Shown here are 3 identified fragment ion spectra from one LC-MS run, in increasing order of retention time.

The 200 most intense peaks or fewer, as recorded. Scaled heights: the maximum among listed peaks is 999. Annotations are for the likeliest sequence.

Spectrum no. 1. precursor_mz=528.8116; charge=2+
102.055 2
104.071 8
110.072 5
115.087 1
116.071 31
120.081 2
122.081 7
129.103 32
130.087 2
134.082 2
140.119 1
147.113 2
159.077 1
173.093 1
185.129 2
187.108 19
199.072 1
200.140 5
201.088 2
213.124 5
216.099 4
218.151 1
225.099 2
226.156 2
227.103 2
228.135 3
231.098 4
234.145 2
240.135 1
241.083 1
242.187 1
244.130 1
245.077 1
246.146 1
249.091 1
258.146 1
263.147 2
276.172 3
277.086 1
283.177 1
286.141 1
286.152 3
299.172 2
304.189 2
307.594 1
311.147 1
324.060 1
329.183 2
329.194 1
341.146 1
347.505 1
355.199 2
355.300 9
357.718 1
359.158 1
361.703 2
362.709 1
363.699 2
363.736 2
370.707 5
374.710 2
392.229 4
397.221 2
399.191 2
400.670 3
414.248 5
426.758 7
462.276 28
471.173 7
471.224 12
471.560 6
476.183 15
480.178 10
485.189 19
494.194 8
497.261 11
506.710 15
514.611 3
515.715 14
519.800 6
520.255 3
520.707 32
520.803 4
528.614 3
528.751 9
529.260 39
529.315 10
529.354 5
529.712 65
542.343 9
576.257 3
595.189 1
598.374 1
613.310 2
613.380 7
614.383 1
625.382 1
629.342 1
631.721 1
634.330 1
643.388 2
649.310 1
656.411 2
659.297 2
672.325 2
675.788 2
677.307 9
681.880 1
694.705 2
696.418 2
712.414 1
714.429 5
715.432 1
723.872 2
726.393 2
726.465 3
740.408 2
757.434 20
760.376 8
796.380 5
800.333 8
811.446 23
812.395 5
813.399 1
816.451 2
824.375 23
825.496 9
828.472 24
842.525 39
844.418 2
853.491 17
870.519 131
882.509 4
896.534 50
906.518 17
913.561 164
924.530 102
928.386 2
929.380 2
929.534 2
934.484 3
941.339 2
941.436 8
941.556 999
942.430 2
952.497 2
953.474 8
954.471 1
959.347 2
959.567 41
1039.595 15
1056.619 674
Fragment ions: 102.055 [imm. E]; 116.071 [y1]; 185.129 [int(LA)]; 187.108 [y2]; 200.140 [int(NL-CO)]; 216.099 [int(TN)]; 228.135 [int(NL)]; 240.135 [int(EK-H2O)]; 258.146 [int(EK)]; 286.152 [b2]; 299.172 [int(NLA)]; 329.183 [int(TNL)]; 370.707 [b6-NH3^2]; 397.221 [b3-NH3]; 414.248 [b3]; 426.758 [b7-H2O^2]; 462.276 [b8-H2O^2]; 542.343 [b4]; 625.382 [b5-H2O]; 643.388 [b5]; 740.408 [b6-NH3]; 757.434 [b6]; 842.525 [a7]; 853.491 [b7-NH3]; 870.519 [b7]; 882.509 [y8-H2O]; 913.561 [a8]; 924.530 [b8-NH3]; 941.556 [b8]; 1056.619 [prec]
Sequence: REKKTNLAP - highly likely
Monoisotopic mass: 1055.6087 Da; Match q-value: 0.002

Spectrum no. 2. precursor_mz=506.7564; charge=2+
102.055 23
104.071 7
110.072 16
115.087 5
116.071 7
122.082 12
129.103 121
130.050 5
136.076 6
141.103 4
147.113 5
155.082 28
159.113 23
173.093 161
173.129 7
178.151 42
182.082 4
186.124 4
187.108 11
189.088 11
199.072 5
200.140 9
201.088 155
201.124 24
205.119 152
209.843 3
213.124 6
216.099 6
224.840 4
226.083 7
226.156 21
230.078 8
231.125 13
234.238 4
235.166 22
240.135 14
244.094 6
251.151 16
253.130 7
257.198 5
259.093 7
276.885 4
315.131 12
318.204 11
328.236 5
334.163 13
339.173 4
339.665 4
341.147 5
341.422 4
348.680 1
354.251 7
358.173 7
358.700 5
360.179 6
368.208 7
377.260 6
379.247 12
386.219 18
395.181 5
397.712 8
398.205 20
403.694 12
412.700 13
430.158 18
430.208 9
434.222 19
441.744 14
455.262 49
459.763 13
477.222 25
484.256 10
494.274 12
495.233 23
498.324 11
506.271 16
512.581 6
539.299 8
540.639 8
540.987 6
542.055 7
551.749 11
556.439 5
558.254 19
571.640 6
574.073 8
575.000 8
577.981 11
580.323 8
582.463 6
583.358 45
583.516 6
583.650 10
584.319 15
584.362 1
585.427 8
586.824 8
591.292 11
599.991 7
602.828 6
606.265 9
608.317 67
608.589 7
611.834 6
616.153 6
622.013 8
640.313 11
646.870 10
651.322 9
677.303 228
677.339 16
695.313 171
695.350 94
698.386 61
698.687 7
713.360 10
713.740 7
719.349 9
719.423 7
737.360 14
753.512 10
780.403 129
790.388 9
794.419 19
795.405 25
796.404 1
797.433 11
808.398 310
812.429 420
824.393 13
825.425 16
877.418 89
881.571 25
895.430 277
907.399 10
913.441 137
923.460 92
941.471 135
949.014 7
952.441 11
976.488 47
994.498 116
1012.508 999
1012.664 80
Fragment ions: 102.055 [imm. E]; 110.072 [imm. H]; 173.093 [a2]; 173.129 [int(LS-CO)]; 187.108 [y2-H2O]; 201.088 [b2]; 201.124 [int(LS)]; 205.119 [y2]; 216.099 [int(EN-CO)]; 226.083 [int(EN-H2O)]; 230.078 [int(ND)]; 244.094 [int(EN)]; 251.151 [int(HL)]; 315.131 [b3]; 318.204 [y3]; 358.173 [int(NDK)]; 379.247 [int(KHL)]; 397.712 [y7-H2O^2]; 398.205 [y7-NH3^2]; 430.158 [b4]; 455.262 [y4]; 494.274 [int(DKHL)]; 495.233 [int(NDKH)]; 558.254 [b5]; 583.358 [y5]; 677.303 [b6-H2O]; 695.313 [b6]; 698.386 [y6]; 780.403 [a7]; 790.388 [b7-H2O]; 794.419 [y7-H2O]; 795.405 [y7-NH3]; 796.404 [y7-NH3+i]; 808.398 [b7]; 812.429 [y7]; 877.418 [b8-H2O]; 895.430 [b8]; 923.460 [y8-H2O]; 941.471 [y8]; 1012.508 [prec]
Sequence: AENDKHLSV - almost certain
Monoisotopic mass: 1011.4985 Da; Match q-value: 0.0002

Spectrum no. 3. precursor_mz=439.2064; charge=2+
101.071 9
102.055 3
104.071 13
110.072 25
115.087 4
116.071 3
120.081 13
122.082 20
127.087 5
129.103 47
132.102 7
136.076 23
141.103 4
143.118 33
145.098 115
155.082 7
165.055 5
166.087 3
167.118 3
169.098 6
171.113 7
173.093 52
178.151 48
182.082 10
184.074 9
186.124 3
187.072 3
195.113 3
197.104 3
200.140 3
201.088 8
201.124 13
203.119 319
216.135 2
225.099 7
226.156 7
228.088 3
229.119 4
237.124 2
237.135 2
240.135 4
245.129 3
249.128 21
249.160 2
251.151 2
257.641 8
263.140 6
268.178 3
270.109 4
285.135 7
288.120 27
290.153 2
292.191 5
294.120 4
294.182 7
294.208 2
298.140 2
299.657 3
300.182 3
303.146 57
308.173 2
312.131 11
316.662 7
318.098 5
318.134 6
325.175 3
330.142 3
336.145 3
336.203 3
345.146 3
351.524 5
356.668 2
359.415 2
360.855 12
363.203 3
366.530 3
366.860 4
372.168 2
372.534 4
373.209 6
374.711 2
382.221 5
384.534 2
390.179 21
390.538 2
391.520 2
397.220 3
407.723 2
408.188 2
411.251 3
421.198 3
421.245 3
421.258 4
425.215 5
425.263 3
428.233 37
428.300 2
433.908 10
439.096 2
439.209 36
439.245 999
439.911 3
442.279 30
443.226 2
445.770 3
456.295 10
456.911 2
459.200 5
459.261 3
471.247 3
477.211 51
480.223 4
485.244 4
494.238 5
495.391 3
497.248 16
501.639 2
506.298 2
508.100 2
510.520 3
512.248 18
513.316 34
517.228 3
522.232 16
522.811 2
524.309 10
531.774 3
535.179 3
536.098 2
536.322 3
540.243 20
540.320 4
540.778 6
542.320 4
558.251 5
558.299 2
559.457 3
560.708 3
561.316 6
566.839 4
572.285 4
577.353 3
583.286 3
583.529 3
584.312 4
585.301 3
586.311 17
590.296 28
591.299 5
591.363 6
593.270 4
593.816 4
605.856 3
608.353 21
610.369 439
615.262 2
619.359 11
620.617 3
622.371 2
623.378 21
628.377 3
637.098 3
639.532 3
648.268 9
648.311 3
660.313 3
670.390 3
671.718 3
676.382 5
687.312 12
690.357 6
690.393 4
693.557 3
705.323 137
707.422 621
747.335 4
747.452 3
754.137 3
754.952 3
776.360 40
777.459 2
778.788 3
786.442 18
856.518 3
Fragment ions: 110.072 [imm. H]; 120.081 [imm. F]; 145.098 [a2]; 155.082 [b2-H2O]; 166.087 [y1]; 173.093 [b2]; 270.109 [b3-H2O]; 285.135 [y2-H2O]; 288.120 [b3]; 294.120 [int(SSH-H2O)]; 303.146 [y2]; 312.131 [int(SSH)]; 356.668 [b7^2]; 372.168 [y3-H2O]; 390.179 [y3]; 425.215 [int(ISSH)]; 439.209 [prec^2]; 459.200 [y4-H2O]; 477.211 [y4]; 572.285 [y5-H2O]; 590.296 [y5]; 591.299 [y5+i]; 687.312 [y6-H2O]; 705.323 [y6]; 776.360 [y7]
Sequence: TADISSHF - almost certain
Monoisotopic mass: 876.3977 Da; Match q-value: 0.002

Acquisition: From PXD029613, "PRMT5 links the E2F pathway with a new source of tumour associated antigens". The biological source of the sample is Homo sapiens. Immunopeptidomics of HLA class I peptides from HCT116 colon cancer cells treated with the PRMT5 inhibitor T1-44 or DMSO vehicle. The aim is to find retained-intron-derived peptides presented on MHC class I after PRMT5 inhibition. Sample conditions: strain: HCT116; material: colon cancer cells. Proteolytic digestion was not part of the sample preparation. Spectra were acquired on Orbitrap Fusion Lumos.